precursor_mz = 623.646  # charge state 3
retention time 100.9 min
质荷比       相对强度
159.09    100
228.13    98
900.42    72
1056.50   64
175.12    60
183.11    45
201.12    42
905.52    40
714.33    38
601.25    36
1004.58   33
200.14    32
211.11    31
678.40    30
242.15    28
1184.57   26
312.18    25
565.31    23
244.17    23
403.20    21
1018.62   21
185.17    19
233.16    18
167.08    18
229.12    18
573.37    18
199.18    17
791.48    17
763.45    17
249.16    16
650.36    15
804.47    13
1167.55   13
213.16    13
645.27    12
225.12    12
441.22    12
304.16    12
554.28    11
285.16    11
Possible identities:
#1 LNLGTWQGVWLC[Carbamidomethyl]EHR (99%)
Chemical formula: C84H125N25O22S
Monoisotopic mass: 1867.9152 Da
Explained intensity: 53%
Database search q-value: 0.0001
Organism: Bombyx mori
Peak assignments: imm. W at 159.09 | b2 at 228.13 | y6 at 900.42 | y8 at 1056.50 | y1 at 175.12 | y5 at 714.33 | y4 at 601.25 | a2 at 200.14 | b2-NH3 at 211.11 | y9 at 1184.57 | y2 at 312.18 | y9-NH3 at 1167.55 | y3 at 441.22 | NLG internal at 285.16
Likely co-fragmented peptide: EVINLLQVYR (2+), giving y4 at 565.31 | y5 at 678.40 | y6 at 791.48 | y7 at 905.52

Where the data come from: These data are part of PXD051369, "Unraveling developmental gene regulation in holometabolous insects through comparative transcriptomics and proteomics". The analysed material came from Bombyx mori. Sample conditions: material: whole animal; time: egg, freshly laid (white); stage: egg. Proteins were digested with trypsin. Fragmentation by HCD; spectra measured on Orbitrap Exploris 480.